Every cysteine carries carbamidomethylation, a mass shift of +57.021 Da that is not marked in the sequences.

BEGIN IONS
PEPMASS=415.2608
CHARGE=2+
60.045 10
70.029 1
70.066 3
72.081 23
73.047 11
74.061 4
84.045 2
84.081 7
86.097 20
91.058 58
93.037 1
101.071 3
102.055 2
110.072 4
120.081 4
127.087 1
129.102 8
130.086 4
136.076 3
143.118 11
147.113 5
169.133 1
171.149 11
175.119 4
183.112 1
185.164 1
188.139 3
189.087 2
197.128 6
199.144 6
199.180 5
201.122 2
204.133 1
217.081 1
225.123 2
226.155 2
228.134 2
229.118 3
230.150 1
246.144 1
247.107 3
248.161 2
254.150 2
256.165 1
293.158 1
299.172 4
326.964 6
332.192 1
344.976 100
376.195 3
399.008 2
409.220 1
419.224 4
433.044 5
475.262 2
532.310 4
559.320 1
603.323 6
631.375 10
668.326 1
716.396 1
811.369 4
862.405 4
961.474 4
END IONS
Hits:
* VVVLSGAGK (prob. 99%)
PTMs: none | Formula: C37H68N10O11 | Calculated monoisotopic mass: 828.5069 Da | Precursor mass error: +0.2 ppm | Share of listed intensity explained: 28% | Backbone bonds with an ion: 6 of 8 | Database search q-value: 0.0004 | Order not shown by the fragments: G6-A7
Ion assignments:
  147.113 y1
  204.133 y2
  332.192 y4
  419.224 y5
  532.310 y6
  631.375 y7
  199.144 b2
  129.102 y1-H2O
  130.086 y1-NH3
  171.149 a2
  60.045 immonium S
  72.081 immonium V
  84.081 immonium K-NH3
  86.097 immonium L/I

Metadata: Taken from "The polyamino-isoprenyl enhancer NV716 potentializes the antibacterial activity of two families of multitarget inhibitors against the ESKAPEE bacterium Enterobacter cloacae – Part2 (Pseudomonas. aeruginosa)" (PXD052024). The biological source of the sample is Pseudomonas aeruginosa BWHPSA046. Sample details: strain: PAO1; material: total cell lysate; extract: streptavidin enrichment of desthiobiotin-clicked proteins. Enzyme: trypsin. These spectra were measured on Q Exactive Plus. Peaks come from MaxQuant's processed lists, in which most multiply charged fragments are given as 1+.